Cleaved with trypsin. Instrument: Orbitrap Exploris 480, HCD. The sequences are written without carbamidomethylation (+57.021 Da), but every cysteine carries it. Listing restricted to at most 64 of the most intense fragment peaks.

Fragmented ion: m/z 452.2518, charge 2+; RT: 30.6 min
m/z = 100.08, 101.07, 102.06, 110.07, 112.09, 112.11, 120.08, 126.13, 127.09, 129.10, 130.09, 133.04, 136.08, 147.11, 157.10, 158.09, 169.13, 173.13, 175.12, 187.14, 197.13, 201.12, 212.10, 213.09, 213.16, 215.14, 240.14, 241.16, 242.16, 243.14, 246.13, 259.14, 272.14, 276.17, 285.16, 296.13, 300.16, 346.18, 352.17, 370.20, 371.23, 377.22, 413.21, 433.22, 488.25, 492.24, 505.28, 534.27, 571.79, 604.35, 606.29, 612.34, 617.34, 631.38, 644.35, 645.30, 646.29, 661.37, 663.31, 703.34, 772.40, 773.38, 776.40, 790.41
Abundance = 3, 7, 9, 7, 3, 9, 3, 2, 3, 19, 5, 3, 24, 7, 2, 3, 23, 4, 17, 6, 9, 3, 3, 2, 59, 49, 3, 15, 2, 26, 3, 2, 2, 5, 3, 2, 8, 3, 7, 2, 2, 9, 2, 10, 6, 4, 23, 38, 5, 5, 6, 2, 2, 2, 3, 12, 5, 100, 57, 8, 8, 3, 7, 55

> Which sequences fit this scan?
IEGVQTTR (prob. 99%)

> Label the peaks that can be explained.
101.07 is Imm-Q, 102.06 is Imm-E, 112.09 is Imm-R-NH3, 129.10 is int GV-CO, 157.10 is int GV, 158.09 is y1-NH3, 175.12 is y1, 215.14 is a2, 243.14 is b2, 259.14 is y2-NH3, 276.17 is y2, 285.16 is int GVQ, 300.16 is b3, 377.22 is y3, 488.25 is y4-NH3, 505.28 is y4, 604.35 is y5, 644.35 is y6-NH3, 661.37 is y6, 772.40 is y7-H2O, 773.38 is y7-NH3, 790.41 is y7